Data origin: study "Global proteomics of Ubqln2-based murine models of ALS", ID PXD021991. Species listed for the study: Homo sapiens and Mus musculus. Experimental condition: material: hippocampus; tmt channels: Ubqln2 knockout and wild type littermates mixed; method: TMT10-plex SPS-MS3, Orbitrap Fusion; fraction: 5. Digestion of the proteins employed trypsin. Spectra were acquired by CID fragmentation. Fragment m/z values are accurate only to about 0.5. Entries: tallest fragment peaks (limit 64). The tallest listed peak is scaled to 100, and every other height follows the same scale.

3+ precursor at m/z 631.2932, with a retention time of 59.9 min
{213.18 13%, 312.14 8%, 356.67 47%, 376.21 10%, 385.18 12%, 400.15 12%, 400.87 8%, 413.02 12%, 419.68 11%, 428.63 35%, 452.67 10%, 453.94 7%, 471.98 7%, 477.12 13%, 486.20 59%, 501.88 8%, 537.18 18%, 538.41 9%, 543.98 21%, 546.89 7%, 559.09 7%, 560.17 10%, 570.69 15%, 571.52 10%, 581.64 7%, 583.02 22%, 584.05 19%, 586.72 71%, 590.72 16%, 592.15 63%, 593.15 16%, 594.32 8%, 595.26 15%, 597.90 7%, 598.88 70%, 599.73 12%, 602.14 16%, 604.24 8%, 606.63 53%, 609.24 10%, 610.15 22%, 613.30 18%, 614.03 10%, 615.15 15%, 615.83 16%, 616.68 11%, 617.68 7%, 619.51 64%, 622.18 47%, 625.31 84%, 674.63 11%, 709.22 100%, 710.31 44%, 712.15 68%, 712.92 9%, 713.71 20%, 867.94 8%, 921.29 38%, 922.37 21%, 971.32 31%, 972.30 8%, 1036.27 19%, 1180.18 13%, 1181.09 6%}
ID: [TMT6plex]-MFSNPDN[Deamidated]GSPAMTHR
Est. probability: 98%
PTMs: a TMT 6/10/11-plex tag on the N-terminus and deamidation on N7
Chemical formula: C76[13C]4H123N22[15N]O26S2
Monoisotopic mass: 1890.8556 Da
Intensity explained: 51%
Bond coverage: 10 of 14
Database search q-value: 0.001
Protein match: Electrogenic sodium bicarbonate cotransporter 1 (Slc4a4, O88343)
Protein positions: 237-251
Order taken from the database: M1-S3, P5-D6, H14-R15
Fragment assignments:
- y2 +HR, 312.14
- y3 +T, 413.02
- y5 +AM, 615.15
- y6 +P, 712.15
- y6++, 356.67
- y7++ +S, 400.15
- y8++ +G, 428.63
- y9 +N[Deamidated], 971.32
- y9++, 486.20
- y11++ +PD, 592.15
- b3 +[TMT6plex]-MFS, 595.26
- b4 +N, 709.22
- b6 +PD, 921.29
- b7 +N[Deamidated], 1036.27
- b9++ +GS, 590.72
- b11++ +PA, 674.63
- y8-H2O++, 419.68
- y9-H2O++, 477.12
- b9-H2O++, 581.64
- y4 or y10++, 543.98
- p-H2O+++, 625.31
- b4 13C, 710.31
- b6 13C, 922.37
- y9 13C, 972.30